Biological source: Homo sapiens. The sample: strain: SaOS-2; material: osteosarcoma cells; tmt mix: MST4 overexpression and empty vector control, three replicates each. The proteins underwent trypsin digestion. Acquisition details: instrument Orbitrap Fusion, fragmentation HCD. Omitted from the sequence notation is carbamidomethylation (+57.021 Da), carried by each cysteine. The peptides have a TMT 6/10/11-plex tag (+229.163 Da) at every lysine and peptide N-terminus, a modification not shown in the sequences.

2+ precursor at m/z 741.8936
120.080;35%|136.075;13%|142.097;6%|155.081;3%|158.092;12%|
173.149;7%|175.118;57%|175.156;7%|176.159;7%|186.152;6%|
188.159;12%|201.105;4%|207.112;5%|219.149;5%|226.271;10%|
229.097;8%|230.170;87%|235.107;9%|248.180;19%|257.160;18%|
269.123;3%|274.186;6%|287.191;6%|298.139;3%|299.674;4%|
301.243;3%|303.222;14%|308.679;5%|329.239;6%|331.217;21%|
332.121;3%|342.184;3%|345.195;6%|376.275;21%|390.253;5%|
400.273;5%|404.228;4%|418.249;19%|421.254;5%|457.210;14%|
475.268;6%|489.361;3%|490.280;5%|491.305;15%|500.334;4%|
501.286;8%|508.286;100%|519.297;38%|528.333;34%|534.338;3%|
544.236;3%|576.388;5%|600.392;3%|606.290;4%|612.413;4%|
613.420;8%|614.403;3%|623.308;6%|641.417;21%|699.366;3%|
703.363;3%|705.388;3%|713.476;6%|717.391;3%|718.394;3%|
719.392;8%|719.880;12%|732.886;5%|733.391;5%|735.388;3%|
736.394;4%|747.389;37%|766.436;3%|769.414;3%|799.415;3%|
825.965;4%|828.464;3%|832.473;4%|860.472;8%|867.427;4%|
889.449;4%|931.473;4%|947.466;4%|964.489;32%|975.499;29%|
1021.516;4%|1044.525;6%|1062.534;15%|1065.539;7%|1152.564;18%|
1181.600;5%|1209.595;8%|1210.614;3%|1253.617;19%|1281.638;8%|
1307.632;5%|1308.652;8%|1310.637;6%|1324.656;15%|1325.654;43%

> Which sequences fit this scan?
TSTPMIDSFVR (almost certain, 99%)

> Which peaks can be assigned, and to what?
y4 = 508.286, intact tag = 230.170, y1 = 175.118, b3 = 519.297, b5 = 747.389, F immonium = 120.080, y8 = 964.489, b7 = 975.499, b1 = 331.217, b2 = 418.249, y10 = 1152.564, y2-NH3 = 257.160, b8 = 1062.534, a3 = 491.305, int(PMID) = 457.210, a1 = 303.222, y1-NH3 = 158.092, int(SF) = 235.107, b10 = 1308.652, b6 = 860.472, a5 = 719.392, b9 = 1209.595, b3-H2O = 501.286, y9 = 1065.539, b8-H2O = 1044.525, y2 = 274.186, y5 = 623.308, parent-H2O 2+ M+1 = 733.391, int(SF-CO) = 207.112, a2 = 390.253, y4-H2O = 490.280, a9 = 1181.600, y3 = 421.254, parent-H2O 2+ = 732.886, y6 = 736.394, a6 = 832.473, y8-NH3 = 947.466, y3-NH3 = 404.228, y7 = 867.427, y5-NH3 = 606.290, int(PMI) = 342.184, y6-H2O = 718.394

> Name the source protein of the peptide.
Ubiquitin carboxyl-terminal hydrolase 10 (USP10, Q14694), residues 457 to 467.

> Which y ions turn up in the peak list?
y1, y2, y3, y4, y5, y6, y7, y8, y9 and y10.

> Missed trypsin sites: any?
No missed sites.

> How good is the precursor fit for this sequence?
m/z (calc) = 741.8948; error = -1.7 ppm.